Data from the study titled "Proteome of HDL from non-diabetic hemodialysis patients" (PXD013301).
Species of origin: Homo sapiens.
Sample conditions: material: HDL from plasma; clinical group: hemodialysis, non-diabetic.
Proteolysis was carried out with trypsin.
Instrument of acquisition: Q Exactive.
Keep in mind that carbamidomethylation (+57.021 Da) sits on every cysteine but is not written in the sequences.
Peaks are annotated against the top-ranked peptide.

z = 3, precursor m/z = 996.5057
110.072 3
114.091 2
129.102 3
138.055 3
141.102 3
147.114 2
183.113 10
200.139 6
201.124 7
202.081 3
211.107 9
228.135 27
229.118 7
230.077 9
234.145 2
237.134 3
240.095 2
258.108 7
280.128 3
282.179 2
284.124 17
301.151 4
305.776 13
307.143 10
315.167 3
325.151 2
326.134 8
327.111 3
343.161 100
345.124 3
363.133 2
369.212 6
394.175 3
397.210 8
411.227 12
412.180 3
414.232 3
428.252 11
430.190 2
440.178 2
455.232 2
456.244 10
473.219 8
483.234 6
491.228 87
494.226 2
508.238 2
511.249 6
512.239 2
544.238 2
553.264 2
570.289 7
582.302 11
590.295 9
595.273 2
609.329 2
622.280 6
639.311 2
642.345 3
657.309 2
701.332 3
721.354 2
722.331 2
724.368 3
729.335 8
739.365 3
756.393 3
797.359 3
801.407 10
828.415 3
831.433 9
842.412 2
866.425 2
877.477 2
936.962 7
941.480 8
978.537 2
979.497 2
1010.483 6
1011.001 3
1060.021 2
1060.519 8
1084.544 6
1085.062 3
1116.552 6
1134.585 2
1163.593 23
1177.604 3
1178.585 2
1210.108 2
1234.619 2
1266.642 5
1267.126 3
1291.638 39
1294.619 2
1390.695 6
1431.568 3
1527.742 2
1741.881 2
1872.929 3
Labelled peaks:
110.07: imm H
129.10: y1-H2O
147.11: y1
200.14: a2
201.12: int. DL-CO
202.08: int. NS
211.11: b2-NH3
228.14: b2
229.12: int. DL
230.08: int. ND
237.13: int. HV
301.15: int. NSV
307.14: y2
315.17: a3
325.15: b3-H2O
326.13: b3-NH3
327.11: int. PSC-H2O
343.16: b3
345.12: int. PSC
394.18: y3
414.23: int. LNSV
428.25: a4
430.19: int. DLNS
456.24: b4
473.22: y4-H2O
483.23: int. PTFH
491.23: y4
553.26: b5-NH3
570.29: b5
582.30: int. PTFHV
590.30: y5
639.31: b6-H2O
657.31: b6
701.33: y6-NH3
739.37: b7-NH3
756.39: b7
831.43: y7
936.96: y16++
1010.48: y17++
1060.02: y18++
1116.55: y19++
1266.64: y22++
1291.64: y11
1390.70: y12
1527.74: y13
1872.93: y16
Top candidate: LNDLNSVLVM(+15.99)PTFHVPFTDLQVPSCK [confident, 99%]
Molecular formula: C134H211N33O40S2 | Precursor error: +0.7 ppm | Matched intensity: 66% | Backbone bonds with an ion: 18 of 25 | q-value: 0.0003 | Source protein: Apolipoprotein B-100 (APOB, P04114) | Organism: Homo sapiens | Observed mass: 2986.495 Da